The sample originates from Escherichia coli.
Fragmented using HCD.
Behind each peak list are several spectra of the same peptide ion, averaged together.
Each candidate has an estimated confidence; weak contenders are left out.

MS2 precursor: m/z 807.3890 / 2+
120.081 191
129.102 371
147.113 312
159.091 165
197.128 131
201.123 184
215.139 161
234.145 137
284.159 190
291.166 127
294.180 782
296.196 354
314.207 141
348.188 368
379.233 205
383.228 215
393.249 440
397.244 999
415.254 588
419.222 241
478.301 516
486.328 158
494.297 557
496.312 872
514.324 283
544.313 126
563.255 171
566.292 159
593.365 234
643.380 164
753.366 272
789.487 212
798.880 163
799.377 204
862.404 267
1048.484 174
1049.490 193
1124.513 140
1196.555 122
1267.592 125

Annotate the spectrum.
y(1)	147.113
y(2)	234.145
y(3)	291.166
y(4)	348.188
y(5)	419.222
y(6)	566.292
b(4)	563.255
b(7)	862.404
b(8)	1048.484
y(1)-H2O	129.102
precursor-NH3 2+	798.880
imm. F	120.081
imm. W	159.091
precursor-NH3 2+ iso1	799.377
b(8) iso1	1049.490

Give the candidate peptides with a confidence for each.
RYQDEAVWFAGGSK 99%

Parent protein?
Uncharacterized protein YgfM (ygfM, P64557), residues 20 to 33.